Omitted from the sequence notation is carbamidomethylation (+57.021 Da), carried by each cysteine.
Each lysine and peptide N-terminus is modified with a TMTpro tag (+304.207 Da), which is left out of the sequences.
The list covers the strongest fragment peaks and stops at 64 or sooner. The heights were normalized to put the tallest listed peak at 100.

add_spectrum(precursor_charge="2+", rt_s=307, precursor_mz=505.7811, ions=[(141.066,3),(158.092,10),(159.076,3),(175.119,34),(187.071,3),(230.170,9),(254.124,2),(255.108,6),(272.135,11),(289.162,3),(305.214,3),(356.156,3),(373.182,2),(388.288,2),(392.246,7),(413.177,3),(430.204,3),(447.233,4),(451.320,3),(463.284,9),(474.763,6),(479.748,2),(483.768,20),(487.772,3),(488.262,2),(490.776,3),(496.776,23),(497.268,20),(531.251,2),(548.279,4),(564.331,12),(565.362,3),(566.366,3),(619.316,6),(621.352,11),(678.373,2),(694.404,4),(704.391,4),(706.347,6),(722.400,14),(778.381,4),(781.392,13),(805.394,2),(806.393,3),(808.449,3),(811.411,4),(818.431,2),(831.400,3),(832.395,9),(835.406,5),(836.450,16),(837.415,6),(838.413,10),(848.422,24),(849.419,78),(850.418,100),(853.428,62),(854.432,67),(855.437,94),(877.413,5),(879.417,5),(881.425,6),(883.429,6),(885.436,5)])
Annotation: 158.09: y1-NH3, 175.12: y1, 272.14: y2-NH3, 289.16: y2, 305.21: whole tag, 373.18: y3-NH3, 392.25: b1, 430.20: y4-NH3, 447.23: y4, 463.28: b2, 496.78: prec-H2O++, 497.27: prec-NH3++, 531.25: y5-NH3, 548.28: y5, 564.33: b3, 619.32: y6, 621.35: b4, 694.40: a5, 704.39: b5-H2O, 722.40: b5, 808.45: a6, 818.43: b6-H2O, 836.45: b6
Putative IDs:
1. SATGTNR (99%)
Modifications: only the fixed ones
Monoisotopic mass: 1009.5477 Da
Intensity explained: 26%
Protein: Protease 1 (P15636)
Specificity: one end was not made by the enzyme

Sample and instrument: The sample under study is from Mus musculus. Sample details: extract: streptavidin-enriched biotinylated proteins; fraction: fraction 4. Enzyme used for proteolysis: trypsin. The technique used to fragment the peptides was HCD.